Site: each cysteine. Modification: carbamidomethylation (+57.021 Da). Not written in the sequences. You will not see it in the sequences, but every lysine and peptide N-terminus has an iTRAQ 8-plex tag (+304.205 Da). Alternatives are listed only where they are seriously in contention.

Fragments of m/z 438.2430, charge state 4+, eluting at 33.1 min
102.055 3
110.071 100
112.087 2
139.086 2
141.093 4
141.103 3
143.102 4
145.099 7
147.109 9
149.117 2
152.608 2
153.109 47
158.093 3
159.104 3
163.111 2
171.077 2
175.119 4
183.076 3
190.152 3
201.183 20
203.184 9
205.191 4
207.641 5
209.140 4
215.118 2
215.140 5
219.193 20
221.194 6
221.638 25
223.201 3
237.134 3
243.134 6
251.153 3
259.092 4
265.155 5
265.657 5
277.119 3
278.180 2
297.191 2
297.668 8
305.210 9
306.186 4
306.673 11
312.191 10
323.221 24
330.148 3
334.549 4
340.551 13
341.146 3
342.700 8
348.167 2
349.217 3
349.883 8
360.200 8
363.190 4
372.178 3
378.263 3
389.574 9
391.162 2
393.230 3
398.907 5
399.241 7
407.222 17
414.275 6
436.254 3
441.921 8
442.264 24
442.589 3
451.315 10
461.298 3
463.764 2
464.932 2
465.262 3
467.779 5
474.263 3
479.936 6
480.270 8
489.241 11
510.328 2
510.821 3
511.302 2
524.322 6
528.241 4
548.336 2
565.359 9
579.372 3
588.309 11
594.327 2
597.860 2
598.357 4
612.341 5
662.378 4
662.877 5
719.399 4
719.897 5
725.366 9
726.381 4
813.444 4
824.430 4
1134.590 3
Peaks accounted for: y1 +R 175.119 | y3 +QG 360.200 | y4 +E 489.241 | y5 +V 588.309 | y6 +H 725.366 | y6++ 363.190 | y7 +V 824.430 | b1 +H 442.264 | b1++ 221.638 | b2++ +L 278.180 | b3++ +E 342.700 | b4 +E 813.444 | b4++ 407.222 | b5++ +I 463.764 | y1-NH3 158.093 | y2-NH3 215.118 | a1 414.275 | E immonium 102.055 | H immonium 110.071 | R-NH3 immonium 112.087 | cleaved tag 305.210
Possible identities:
1. HLEEIVHVEQGR [99%]
Mods: only the fixed ones | Chemical formula: C69[13C]7H124N23[15N]O23 | Calculated monoisotopic mass: 1748.9476 Da | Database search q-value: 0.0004

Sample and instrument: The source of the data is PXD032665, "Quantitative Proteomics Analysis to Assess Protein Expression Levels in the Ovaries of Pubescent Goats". This one is from Capra hircus. Sample details: strain: Anhui white goat; material: ovary; itraq mix: prepubertal and pubertal ovaries. Proteins were cut into peptides with trypsin. MS/MS acquired on Q Exactive HF.